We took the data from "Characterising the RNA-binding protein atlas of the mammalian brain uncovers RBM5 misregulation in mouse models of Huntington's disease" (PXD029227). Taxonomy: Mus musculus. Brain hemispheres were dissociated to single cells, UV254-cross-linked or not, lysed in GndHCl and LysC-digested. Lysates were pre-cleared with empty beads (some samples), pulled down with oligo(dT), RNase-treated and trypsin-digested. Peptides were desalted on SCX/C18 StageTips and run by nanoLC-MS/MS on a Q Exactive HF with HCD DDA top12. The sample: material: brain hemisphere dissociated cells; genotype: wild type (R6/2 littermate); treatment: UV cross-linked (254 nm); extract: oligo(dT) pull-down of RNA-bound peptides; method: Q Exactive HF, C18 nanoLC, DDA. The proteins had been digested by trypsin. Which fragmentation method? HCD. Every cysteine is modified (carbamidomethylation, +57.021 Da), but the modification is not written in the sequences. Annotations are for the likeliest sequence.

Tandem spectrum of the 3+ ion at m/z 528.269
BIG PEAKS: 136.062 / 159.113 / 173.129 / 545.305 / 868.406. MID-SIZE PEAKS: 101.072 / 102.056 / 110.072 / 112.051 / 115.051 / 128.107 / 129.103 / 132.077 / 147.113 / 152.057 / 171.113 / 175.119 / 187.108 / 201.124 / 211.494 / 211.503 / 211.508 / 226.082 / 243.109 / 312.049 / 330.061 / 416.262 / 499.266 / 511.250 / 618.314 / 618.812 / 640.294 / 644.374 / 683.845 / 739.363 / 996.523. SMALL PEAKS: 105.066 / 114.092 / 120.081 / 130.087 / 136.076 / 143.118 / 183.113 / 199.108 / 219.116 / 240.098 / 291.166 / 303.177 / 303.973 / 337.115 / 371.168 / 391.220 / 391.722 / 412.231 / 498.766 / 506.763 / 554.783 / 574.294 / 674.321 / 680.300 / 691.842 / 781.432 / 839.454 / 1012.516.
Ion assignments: none
Top candidate: no peptide assigned